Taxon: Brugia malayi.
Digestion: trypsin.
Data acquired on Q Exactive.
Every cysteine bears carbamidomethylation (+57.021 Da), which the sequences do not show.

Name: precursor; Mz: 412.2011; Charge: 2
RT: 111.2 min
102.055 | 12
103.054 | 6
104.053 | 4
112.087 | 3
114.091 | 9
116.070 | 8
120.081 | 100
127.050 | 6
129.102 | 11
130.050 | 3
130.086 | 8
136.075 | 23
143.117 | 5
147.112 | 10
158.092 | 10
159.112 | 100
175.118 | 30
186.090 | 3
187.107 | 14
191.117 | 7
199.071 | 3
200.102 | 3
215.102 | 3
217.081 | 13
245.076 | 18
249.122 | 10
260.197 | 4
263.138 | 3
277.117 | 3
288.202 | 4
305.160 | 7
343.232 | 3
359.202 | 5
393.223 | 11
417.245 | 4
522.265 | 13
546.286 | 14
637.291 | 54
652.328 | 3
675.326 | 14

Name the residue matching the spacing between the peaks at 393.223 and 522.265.
gap=129.042; residue=glutamate (E); residue mass=129.043

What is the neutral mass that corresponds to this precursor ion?
822.388 Da, from (m/z − 1.00728) × 2.

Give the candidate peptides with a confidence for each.
SVDEAFR
Match probability: 95%

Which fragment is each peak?
- 175.118: y1 +R
- 393.223: y3 +AF
- 522.265: y4 +E
- 637.291: y5 +D
- 187.107: b2 +SV
- 158.092: y1-17
- 305.160: y2-17
- 159.112: a2
- 215.102: int VD
- 217.081: int DE-28
- 245.076: int DE
- 102.055: imm(E)
- 112.087: imm(R-17)
- 120.081: imm(F)

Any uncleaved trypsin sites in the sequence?
The peptide contains none.

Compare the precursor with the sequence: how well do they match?
By calculation the m/z is 412.2009, which means an error of +0.6 ppm.

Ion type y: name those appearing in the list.
y1, y3, y4 and y5.